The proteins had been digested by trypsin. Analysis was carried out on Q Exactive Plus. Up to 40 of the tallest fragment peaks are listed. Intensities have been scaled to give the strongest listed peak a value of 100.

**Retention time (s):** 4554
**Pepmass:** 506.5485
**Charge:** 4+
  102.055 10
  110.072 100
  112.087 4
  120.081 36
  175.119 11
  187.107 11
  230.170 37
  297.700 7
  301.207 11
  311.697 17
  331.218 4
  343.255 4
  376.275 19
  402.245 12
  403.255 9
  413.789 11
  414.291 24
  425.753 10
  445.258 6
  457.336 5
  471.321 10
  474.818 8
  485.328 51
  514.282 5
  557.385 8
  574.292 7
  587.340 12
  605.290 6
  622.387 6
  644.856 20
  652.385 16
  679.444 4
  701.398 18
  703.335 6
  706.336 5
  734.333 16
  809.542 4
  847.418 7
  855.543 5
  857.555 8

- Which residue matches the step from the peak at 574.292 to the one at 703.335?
  Spacing 129.043 -> glutamate (E), residue mass 129.043.

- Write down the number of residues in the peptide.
  A total of 14 residues.

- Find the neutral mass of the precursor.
  Applying (m/z − 1.00728) × 4 yields 2022.165 Da.

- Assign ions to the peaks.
  175.119: y1 | 402.245: y3 | 574.292: y5 | 703.335: y6 | 587.340: y8²⁺ | 644.856: y9²⁺ | 701.398: y10²⁺ | 301.207: b1 | 414.291: b2 | 485.328: b3 | 622.387: b4 | 311.697: b4²⁺ | 425.753: b6²⁺ | 403.255: b7³⁺ | 457.336: a3 | 102.055: imm(E) | 110.072: imm(H) | 112.087: imm(R-NH3) | 230.170: intact tag

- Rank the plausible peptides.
  [+229.1629]-ALAHLDK[+229.1629]LEGDNLR (prob. 0.99)

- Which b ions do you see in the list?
  b1, b2, b3, b4, b6 and b7.